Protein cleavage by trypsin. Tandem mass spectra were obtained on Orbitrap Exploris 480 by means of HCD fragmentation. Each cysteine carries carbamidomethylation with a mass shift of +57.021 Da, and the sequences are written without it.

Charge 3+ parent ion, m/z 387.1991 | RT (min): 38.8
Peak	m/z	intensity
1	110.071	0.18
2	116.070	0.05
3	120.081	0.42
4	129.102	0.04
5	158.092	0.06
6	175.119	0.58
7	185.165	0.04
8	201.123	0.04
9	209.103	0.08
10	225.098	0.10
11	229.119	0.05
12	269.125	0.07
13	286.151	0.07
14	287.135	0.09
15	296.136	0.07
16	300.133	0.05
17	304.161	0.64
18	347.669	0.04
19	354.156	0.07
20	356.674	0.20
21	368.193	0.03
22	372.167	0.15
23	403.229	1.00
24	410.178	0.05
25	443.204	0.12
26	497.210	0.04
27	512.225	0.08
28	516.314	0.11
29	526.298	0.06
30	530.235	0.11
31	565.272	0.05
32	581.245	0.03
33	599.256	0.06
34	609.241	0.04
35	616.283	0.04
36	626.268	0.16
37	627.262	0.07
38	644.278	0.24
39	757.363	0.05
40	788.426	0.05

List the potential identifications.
{"FSHASNIVER": "99%"}

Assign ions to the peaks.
[(110.071, "immonium H"), (120.081, "immonium F"), (158.092, "y1-NH3"), (175.119, "y1"), (201.123, "internal-VE-CO"), (209.103, "internal-HA"), (225.098, "internal-SH"), (229.119, "internal-VE"), (286.151, "y2-H2O"), (287.135, "y2-NH3"), (296.136, "internal-SHA"), (304.161, "y2"), (354.156, "b3-H2O"), (372.167, "b3"), (403.229, "y3"), (410.178, "internal-HASN"), (443.204, "b4"), (512.225, "b5-H2O"), (516.314, "y4"), (530.235, "b5"), (616.283, "a6"), (626.268, "b6-H2O"), (644.278, "b6"), (757.363, "b7"), (788.426, "y7")]

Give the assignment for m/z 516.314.
Ion y4 is the peak at m/z 516.314: the last 4 residues (IVER), charge 1+.